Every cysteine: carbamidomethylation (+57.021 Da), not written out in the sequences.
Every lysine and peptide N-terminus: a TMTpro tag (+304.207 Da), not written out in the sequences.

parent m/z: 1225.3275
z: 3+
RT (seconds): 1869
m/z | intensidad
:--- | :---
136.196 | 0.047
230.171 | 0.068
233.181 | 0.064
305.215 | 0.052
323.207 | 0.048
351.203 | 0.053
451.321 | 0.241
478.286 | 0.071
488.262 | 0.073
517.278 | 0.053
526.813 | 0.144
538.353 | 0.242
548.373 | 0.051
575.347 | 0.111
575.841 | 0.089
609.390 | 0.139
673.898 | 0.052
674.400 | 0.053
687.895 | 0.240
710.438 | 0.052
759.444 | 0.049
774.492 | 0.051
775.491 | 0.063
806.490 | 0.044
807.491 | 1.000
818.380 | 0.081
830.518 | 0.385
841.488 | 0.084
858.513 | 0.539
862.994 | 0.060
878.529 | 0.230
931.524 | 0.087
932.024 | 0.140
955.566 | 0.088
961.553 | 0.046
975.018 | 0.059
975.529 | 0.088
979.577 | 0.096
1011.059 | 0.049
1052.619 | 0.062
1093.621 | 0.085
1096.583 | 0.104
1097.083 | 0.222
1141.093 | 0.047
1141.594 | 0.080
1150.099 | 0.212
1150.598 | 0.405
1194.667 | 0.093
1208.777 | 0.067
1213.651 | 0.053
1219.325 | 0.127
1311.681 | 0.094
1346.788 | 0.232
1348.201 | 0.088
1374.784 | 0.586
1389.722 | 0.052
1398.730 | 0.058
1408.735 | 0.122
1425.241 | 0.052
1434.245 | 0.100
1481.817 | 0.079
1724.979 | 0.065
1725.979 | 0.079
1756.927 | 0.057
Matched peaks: 451.32 y1 +K, 538.35 y2 +S, 609.39 y3 +A, 710.44 y4 +T, 807.49 y5 +P, 878.53 y6 +A, 979.58 y7 +T, 1093.62 y8 +N, 1194.67 y9 +T, 1481.82 y12 +SSL, 1150.10 y21++, 759.44 b4, 858.51 b5 +V, 955.57 b6 +P, 478.29 b6++, 1052.62 b7 +P, 526.81 b7++, 1374.78 b10 +PPQ, 687.90 b10++, 1724.98 b14, 862.99 b14++, 931.52 b15++ +H, 1096.58 b19++, 1141.09 y21-H2O++, 1141.59 y21-NH3++, 841.49 b5-NH3, 1389.72 b25-NH3++, 1425.24 b26-NH3++, 830.52 a5, 1346.79 a10, 1219.33 p-NH3+++, 351.20 int(PPGV), 488.26 int(PPGVH), 517.28 int(PPPPQ), 305.22 cleaved tag, 932.02 b15++ 13C, 1097.08 b19++ 13C, 1150.60 y21++ 13C, 1725.98 b14 13C
Rank 1: NRPSVPPPPQPPGVHSAGDSSLTNTAPTASK selected as M+1, tentative
Observed mass: 3672.961 Da (M+1 peak)

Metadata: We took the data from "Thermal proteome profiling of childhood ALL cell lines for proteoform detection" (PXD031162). This one is from Homo sapiens. Recorded for this sample: material: cells; health: childhood B cell precursor acute lymphoblastic leukemia; extract: soluble protein after heat treatment; fraction: 57. Proteins were proteolysed with trypsin. MS instrument: Q Exactive HF | fragmentation: HCD.